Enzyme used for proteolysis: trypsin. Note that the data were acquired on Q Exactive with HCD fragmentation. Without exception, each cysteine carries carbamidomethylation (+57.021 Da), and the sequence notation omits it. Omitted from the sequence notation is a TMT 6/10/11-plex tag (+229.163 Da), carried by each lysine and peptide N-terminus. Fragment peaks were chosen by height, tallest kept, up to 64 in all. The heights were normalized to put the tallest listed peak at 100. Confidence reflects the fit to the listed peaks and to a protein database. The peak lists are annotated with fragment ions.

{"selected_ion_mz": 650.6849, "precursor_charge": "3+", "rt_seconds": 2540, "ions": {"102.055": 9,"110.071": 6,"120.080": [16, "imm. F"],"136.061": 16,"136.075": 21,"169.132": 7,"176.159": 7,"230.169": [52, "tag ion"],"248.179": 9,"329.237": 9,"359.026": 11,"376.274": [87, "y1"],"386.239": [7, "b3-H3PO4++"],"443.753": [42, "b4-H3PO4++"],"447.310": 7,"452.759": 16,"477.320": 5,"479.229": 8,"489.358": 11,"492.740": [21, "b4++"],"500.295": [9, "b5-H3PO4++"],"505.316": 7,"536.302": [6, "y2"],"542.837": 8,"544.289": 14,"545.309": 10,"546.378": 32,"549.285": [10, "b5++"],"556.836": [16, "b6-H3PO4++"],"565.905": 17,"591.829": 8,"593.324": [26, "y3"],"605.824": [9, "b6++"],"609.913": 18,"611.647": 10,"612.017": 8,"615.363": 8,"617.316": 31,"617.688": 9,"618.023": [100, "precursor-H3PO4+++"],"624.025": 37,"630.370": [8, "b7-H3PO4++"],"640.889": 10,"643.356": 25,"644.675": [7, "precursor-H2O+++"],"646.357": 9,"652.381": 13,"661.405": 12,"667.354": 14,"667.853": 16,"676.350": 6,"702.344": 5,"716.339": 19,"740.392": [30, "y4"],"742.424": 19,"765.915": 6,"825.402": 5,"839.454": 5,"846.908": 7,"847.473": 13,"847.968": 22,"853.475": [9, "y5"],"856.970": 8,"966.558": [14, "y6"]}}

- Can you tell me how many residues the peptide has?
  Residues: 10.

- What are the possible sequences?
  DKS[Phospho]DLIFGCK (firm)

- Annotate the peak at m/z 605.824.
  m/z 605.824 is due to b6++, that is, the first 6 residues (DKSDLI), charge 2+.